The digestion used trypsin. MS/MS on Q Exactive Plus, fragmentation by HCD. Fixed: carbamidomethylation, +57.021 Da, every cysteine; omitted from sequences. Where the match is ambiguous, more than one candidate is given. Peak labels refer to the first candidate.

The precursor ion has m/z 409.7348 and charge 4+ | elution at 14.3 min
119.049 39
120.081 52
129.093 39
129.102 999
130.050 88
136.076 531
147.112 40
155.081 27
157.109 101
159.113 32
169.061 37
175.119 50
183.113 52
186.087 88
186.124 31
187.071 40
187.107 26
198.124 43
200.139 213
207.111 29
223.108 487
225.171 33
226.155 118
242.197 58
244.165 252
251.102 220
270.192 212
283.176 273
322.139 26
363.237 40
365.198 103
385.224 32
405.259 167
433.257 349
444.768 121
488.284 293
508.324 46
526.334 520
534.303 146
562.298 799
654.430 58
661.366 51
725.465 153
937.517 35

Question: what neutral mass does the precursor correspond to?
Using (m/z − 1.00728) × 4, the mass is 1634.910 Da.

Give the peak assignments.
129.102 is y(1)-H2O, 136.076 is Imm-Y, 147.112 is y(1), 155.081 is int(PG), 159.113 is int(VS-CO), 186.124 is int(GK), 187.107 is int(VS), 200.139 is int(AK), 223.108 is int(SY-CO), 226.155 is y(2)-H2O, 242.197 is a(2), 244.165 is y(2), 251.102 is int(SY), 270.192 is b(2), 283.176 is int(KPG), 322.139 is int(SYA), 363.237 is y(7)++, 405.259 is a(3), 433.257 is b(3), 444.768 is y(8)++, 488.284 is y(9)++, 526.334 is y(5), 534.303 is a(4), 562.298 is b(4), 654.430 is y(6), 661.366 is b(5), 725.465 is y(7)

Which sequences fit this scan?
#1 RLYEVSYAKPGKPK | firm, 99%

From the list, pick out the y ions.
y1, y2, y5, y6, y7, y8 and y9.

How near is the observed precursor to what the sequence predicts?
Computed m/z 409.7359, giving -2.6 ppm error.